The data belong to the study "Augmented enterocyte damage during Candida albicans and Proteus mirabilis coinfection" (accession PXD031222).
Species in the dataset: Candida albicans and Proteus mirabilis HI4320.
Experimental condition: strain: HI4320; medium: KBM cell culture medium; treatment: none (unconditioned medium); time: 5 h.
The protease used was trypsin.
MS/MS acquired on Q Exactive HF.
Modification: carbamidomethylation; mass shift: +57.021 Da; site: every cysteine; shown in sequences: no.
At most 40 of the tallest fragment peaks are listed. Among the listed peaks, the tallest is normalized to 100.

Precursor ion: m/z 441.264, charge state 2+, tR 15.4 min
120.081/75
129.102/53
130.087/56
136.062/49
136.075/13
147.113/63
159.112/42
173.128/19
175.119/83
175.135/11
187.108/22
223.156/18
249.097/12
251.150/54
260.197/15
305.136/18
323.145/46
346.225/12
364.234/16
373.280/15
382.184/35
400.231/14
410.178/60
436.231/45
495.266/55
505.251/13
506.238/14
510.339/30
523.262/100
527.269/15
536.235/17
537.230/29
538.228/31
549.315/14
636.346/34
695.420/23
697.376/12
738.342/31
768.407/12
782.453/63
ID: VSGQHLIK
ID confidence: 0.99
Elemental formula: C39H68N12O11
Calculated mass: 880.5131 Da
Share of listed intensity explained: 41%
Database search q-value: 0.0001
Peak identities: 129.102 -> y1-H2O, 130.087 -> y1-NH3, 147.113 -> y1, 159.112 -> a2, 187.108 -> b2, 260.197 -> y2, 323.145 -> int(GQH), 364.234 -> int(HLI), 373.280 -> y3, 410.178 -> int(SGQH), 436.231 -> int(GQHL), 510.339 -> y4, 695.420 -> y6, 782.453 -> y7